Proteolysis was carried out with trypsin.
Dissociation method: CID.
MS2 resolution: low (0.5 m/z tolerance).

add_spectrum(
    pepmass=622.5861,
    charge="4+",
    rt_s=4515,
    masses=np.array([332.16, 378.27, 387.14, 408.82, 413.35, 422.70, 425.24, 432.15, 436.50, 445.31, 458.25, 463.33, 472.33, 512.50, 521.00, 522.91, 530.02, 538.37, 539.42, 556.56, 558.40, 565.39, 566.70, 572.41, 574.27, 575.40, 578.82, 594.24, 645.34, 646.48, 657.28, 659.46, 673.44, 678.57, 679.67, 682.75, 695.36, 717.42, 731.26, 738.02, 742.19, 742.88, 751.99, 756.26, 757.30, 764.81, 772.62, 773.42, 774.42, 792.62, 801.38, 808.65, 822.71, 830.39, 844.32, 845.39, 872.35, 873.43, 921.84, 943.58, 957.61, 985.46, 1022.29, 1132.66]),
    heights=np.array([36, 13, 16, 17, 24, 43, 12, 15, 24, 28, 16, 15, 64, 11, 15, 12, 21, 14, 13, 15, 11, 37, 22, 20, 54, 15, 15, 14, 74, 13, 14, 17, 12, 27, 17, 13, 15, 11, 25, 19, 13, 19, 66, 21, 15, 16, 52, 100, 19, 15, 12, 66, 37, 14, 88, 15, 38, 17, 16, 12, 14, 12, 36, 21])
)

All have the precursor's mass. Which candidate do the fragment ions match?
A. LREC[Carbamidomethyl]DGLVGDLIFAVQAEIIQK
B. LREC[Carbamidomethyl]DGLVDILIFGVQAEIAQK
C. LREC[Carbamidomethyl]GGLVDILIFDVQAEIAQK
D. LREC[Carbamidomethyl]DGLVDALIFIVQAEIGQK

D, sequence LREC[Carbamidomethyl]DGLVDALIFIVQAEIGQK. Matched b and y ion counts: 10 for A, 10 for B, 3 for C and 27 for D.

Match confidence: almost certain
Interpreted peaks:
y3 332.16
y7^2 387.14
b7^2 422.70
y4 445.31
b8^2 472.33
b9^2 530.02
b10^2 565.39
y5 574.27
y5 13C 575.40
y6 645.34
y6 13C 646.48
b5-17 657.28
b12^2 678.57
b6 731.26
b13-18^2 742.88
b13^2 751.99
y14^2 772.62
y7 773.42
y7 13C 774.42
b14^2 808.65
y15^2 822.71
b7 844.32
b7 13C 845.39
y8 872.35
y8 13C 873.43
b8 943.58
b17^2 957.61
y9 985.46
b18^2 1022.29
y10 1132.66